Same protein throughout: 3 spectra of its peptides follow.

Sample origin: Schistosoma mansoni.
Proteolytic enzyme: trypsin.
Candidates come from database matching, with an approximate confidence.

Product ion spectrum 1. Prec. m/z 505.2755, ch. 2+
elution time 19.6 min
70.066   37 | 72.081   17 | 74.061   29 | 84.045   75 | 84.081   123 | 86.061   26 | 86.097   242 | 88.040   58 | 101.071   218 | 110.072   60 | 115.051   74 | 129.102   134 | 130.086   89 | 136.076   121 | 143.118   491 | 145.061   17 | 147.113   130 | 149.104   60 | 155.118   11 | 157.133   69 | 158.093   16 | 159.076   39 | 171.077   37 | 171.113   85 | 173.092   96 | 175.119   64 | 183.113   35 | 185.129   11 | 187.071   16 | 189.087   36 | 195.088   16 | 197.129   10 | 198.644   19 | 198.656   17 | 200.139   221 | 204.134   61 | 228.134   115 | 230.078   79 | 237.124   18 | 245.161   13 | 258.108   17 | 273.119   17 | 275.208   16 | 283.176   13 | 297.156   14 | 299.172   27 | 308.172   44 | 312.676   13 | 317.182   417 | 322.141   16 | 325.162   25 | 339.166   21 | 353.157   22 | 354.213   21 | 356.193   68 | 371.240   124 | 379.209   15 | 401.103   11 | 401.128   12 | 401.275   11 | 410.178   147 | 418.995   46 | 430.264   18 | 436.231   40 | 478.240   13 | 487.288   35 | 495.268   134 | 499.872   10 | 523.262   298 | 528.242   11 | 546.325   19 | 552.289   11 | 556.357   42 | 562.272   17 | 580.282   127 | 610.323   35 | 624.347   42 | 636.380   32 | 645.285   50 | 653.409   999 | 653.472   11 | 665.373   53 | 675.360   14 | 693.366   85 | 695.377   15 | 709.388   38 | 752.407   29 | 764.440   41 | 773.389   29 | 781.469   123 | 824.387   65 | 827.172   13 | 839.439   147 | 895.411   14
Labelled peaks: immonium P = 70.07, immonium K-NH3 = 84.08, immonium L/I = 86.10, immonium H = 110.07, y1-H2O+ = 129.10, y1-NH3+ = 130.09, a2+ = 143.12, y1+ = 147.11, b2+ = 171.11, y2+ = 204.13, b4-H2O+ = 297.16, y3-H2O+ = 299.17, int. HGI = 308.17, y6++ = 312.68, y3+ = 317.18, int. SGAH = 353.16, int. AHGI = 379.21, y4+ = 430.26, y5+ = 487.29, a6+ = 495.27, b6+ = 523.26, a7+ = 552.29, b7-H2O+ = 562.27, b7+ = 580.28, y6+ = 624.35, a8+ = 665.37, b8-H2O+ = 675.36, b8+ = 693.37, y7+ = 695.38, y8+ = 752.41, y9+ = 839.44
Sequence: GISGAHGIP[+15.9949]GK
Estimated confidence: very likely, 90%

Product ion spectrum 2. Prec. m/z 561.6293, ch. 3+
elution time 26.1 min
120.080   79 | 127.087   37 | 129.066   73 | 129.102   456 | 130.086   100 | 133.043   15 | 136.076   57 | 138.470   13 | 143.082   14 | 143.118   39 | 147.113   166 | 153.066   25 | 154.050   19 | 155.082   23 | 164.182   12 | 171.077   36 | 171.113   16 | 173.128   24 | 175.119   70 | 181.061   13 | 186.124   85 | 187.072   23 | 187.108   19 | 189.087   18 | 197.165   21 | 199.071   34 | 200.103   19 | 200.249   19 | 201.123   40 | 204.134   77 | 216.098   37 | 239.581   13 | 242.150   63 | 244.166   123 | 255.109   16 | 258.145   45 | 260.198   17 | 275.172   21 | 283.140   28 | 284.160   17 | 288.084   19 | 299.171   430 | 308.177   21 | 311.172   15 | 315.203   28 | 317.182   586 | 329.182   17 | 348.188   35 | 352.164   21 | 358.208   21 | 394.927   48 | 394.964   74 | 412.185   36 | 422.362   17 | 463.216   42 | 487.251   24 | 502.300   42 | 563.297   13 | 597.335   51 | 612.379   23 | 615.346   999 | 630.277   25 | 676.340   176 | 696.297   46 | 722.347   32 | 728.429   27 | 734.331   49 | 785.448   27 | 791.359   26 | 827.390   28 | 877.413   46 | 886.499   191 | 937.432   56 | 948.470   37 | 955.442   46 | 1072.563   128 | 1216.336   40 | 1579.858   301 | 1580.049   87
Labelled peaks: int. GP-CO = 127.09, b2+ = 129.07, y1-H2O+ = 129.10, y1-NH3+ = 130.09, int. P[+15.9949]G-CO = 143.08, int. GL-CO = 143.12, y1+ = 147.11, int. GP = 155.08, int. P[+15.9949]G = 171.08, int. GL = 171.11, int. LS-CO = 173.13, y2-H2O+ = 186.12, int. GE = 187.07, y2-NH3+ = 187.11, int. LS = 201.12, y2+ = 204.13, b3+ = 242.15, int. GLS = 258.15, int. GPQ = 283.14, int. GLP[+15.9949] = 284.16, y3-H2O+ = 299.17, y6++ = 308.18, b4-H2O+ = 311.17, y3+ = 317.18, b4+ = 329.18, int. PQGE = 412.19, y5+ = 502.30, y6+ = 615.35, y7+ = 728.43, y8+ = 785.45, y9+ = 886.50, b11-H2O+ = 937.43, b11+ = 955.44, y11+ = 1072.56
Sequence: AGLSGPQGETGLP[+15.9949]GKP[+15.9949]GK
Estimated confidence: very likely, 85%

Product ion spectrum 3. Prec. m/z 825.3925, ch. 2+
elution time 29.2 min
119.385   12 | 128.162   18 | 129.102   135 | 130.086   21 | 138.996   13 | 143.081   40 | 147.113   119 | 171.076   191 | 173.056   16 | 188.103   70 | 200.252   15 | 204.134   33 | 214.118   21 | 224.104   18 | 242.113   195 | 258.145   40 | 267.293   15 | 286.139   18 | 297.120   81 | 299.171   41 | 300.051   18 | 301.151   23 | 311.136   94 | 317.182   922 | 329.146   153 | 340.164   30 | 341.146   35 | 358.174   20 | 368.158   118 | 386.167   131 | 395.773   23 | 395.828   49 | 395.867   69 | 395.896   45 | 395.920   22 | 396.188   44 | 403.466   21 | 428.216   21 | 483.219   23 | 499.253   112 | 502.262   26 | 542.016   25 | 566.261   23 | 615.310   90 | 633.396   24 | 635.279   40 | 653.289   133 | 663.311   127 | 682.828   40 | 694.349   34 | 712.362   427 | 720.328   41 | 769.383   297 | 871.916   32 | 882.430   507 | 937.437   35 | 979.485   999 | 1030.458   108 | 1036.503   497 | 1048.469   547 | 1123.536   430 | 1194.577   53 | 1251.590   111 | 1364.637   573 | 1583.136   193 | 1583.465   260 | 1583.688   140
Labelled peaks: y1-H2O+ = 129.10, y1-NH3+ = 130.09, int. P[+15.9949]G-CO = 143.08, y1+ = 147.11, int. P[+15.9949]G = 171.08, b2+ = 173.06, y2+ = 204.13, int. QP[+15.9949]-CO = 214.12, int. QP[+15.9949] = 242.11, a3+ = 258.15, b3+ = 286.14, y3-H2O+ = 299.17, y3+ = 317.18, int. P[+15.9949]GAS = 329.15, int. P[+15.9949]GASG = 386.17, int. PP[+15.9949]GQ = 396.19, y4-NH3+ = 428.22, int. P[+15.9949]GASGP = 483.22, y5+ = 502.26, int. P[+15.9949]GPP[+15.9949]GQ = 566.26, y6+ = 615.31, b8-H2O+ = 653.29, y15++ = 682.83, y7+ = 712.36, y8+ = 769.38, y9+ = 882.43, y10+ = 979.49, y11+ = 1036.50, y12+ = 1123.54, y13+ = 1194.58, y14+ = 1251.59, y15+ = 1364.64
Sequence: DGIP[+15.9949]GASGPP[+15.9949]GPP[+15.9949]GQP[+15.9949]GK
Estimated confidence: very likely, 90%

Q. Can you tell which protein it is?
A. Fibrillar collagen NC1 domain-containing protein (G4VFE1).

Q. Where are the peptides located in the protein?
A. DGIPGASGPPGPPGQPGK (421-438), GISGAHGIPGK (623-633), AGLSGPQGETGLPGKPGK (770-787).

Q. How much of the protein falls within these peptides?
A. The covered part amounts to 47 of 1308 residues (4%).